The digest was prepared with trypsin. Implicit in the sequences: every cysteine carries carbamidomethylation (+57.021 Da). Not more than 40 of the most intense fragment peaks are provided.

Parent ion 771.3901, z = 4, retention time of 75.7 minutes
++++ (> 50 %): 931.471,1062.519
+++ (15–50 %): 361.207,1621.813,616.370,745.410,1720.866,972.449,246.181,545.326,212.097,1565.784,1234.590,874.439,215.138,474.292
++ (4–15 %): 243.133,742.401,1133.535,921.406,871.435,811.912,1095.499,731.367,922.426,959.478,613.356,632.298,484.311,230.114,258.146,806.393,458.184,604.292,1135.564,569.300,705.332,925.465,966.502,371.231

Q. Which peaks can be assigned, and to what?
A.
m/z 246.181: y2 +VK
m/z 361.207: y3 +D
m/z 474.292: y4 +I
m/z 545.326: y5 +A
m/z 616.370: y6 +A
m/z 745.410: y7 +E
m/z 874.439: y8 +E
m/z 931.471: y9 +G
m/z 1062.519: y10 +M
m/z 1133.535: y11 +A
m/z 1234.590: y12 +T
m/z 731.367: y14++ +VQ
m/z 243.133: b2 +IE
m/z 371.231: b3 +K
m/z 484.311: b4 +L
m/z 613.356: b5 +E
m/z 742.401: b6 +E
m/z 871.435: b7 +E
m/z 1621.813: b14
m/z 1720.866: b15 +V
m/z 966.502: b17-H2O++
m/z 215.138: a2
m/z 230.114: int(QT)
m/z 258.146: int(EK)

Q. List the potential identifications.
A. IEKLEEEGKDFFVGVQTAMGEEAAIDVK, 0.99

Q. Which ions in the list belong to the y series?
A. y2, y3, y4, y5, y6, y7, y8, y9, y10, y11, y12 and y14.

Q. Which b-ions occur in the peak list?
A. b2, b3, b4, b5, b6, b7, b14 and b15.